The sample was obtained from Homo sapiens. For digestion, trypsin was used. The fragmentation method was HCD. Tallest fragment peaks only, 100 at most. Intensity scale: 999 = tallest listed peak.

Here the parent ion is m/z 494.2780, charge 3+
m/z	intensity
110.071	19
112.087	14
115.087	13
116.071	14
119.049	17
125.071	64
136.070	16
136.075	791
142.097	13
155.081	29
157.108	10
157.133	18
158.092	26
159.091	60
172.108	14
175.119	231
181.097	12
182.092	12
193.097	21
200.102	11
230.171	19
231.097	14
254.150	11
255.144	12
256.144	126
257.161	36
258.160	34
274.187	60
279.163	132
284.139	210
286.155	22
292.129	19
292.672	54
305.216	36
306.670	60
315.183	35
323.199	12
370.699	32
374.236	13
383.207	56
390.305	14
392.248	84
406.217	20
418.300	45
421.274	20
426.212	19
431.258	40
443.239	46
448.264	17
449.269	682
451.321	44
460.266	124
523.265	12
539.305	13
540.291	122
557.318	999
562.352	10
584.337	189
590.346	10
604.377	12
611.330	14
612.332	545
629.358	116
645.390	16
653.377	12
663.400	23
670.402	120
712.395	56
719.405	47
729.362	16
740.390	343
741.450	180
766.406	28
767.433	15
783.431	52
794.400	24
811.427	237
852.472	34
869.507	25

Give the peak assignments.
{"112.09": "Imm-R-NH3", "136.08": "Imm-Y", "157.11": "y1-H2O+", "158.09": "y1-NH3+", "159.09": "Imm-W", "172.11": "int QA-CO", "175.12": "y1+", "200.10": "int QA", "256.14": "int PW-CO", "257.16": "y2-NH3+", "258.16": "int WV-CO", "274.19": "y2+", "279.16": "y4++", "284.14": "int PW", "286.16": "int WV", "292.13": "int YQ", "305.22": "whole tag", "383.21": "int PWV", "392.25": "b1+", "421.27": "a2+", "431.26": "b2-H2O+", "443.24": "y3-NH3+", "449.27": "b2+", "460.27": "y3+", "539.31": "y4-H2O+", "540.29": "y4-NH3+", "557.32": "y4+", "584.34": "a3+", "612.33": "b3+", "653.38": "y5-NH3+", "670.40": "y5+", "712.40": "a4+", "740.39": "b4+", "783.43": "a5+", "794.40": "b5-NH3+", "811.43": "b5+", "852.47": "y7-NH3+", "869.51": "y7+"}

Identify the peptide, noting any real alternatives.
1. [TMTpro]-SGYQALPWVR (99%)

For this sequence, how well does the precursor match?
The m/z calculates to 494.2792, so the error is -2.5 ppm.

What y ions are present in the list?
y1, y2, y3, y4, y5 and y7.

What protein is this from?
AP-1 complex subunit mu-2 (AP1M2, Q9Y6Q5), residues 401 to 410; it is shared, with other genes numbering 1.